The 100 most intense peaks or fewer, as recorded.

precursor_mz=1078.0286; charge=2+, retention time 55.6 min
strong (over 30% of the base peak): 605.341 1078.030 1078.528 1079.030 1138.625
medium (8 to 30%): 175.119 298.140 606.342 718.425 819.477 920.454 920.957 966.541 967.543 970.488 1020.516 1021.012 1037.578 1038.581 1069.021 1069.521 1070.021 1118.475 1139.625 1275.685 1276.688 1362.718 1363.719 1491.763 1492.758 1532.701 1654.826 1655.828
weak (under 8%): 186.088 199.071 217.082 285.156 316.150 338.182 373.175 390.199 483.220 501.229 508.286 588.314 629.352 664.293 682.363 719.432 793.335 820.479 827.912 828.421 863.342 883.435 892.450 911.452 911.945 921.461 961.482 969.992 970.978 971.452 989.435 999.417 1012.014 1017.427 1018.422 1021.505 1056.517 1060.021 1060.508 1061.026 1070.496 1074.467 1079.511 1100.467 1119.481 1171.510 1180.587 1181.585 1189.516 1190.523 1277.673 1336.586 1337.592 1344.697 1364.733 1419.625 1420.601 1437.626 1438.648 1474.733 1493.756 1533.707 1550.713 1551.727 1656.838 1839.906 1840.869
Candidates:
1. DTVGQYESHTAFTLPGLYR - 99%
Calculated monoisotopic mass: 2154.0382 Da
Precursor mass error: +2.1 ppm
Explained intensity: 93%
Bond coverage: 17 of 18
Labelled peaks: y1 (175.12), y2 (338.18), y4 (508.29), y5 (605.34), y6 (718.43), y7 (819.48), y8 (966.54), y9 (1037.58), y10 (1138.63), y11 (1275.69), y12 (1362.72), y13 (1491.76), y14 (1654.83), y14++ (827.91), y16 (1839.91), y16++ (920.45), y17++ (969.99), y18++ (1020.52), b2 (217.08), b3 (316.15), b4 (373.18), b5 (501.23), b6 (664.29), b7 (793.34), b9 (1017.43), b10 (1118.48), b11 (1189.52), b12 (1336.59), b13 (1437.63), b14 (1550.71), y5-NH3 (588.31), y12-H2O (1344.70), y13-NH3 (1474.73), y15-NH3++ (883.44), y16-H2O++ (911.45), y16-NH3++ (911.95), y17-NH3++ (961.48), b2-H2O (199.07), b3-H2O (298.14), b5-H2O (483.22), b8-NH3 (863.34), b9-H2O (999.42), b10-H2O (1100.47), b11-H2O (1171.51), b13-H2O (1419.63), b13-NH3 (1420.60), b14-H2O (1532.70), a9 (989.44), prec-H2O++ (1069.02), prec-NH3++ (1069.52), prec++ (1078.03), internal GQ (186.09), internal VGQ (285.16), y5 13C (606.34), y6 13C (719.43), y7 13C (820.48), y16++ 13C (920.96), y16++ 13C2 (921.46), y8 13C (967.54), y17++ 13C (970.49), b9 13C (1018.42), y18++ 13C (1021.01), y18++ 13C2 (1021.51), y9 13C (1038.58), prec-NH3++ 13C (1070.02), prec++ 13C (1078.53), prec++ 13C2 (1079.03), b10 13C (1119.48), y10 13C (1139.63), b11 13C (1190.52), y11 13C (1276.69), b12 13C (1337.59), y12 13C (1363.72), y12 13C2 (1364.73), y13 13C (1492.76), y13 13C2 (1493.76), b14-H2O 13C (1533.71), b14 13C (1551.73), y14 13C (1655.83), y14 13C2 (1656.84)

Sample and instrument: The proteins were cleaved with trypsin. The instrument was Q Exactive HF.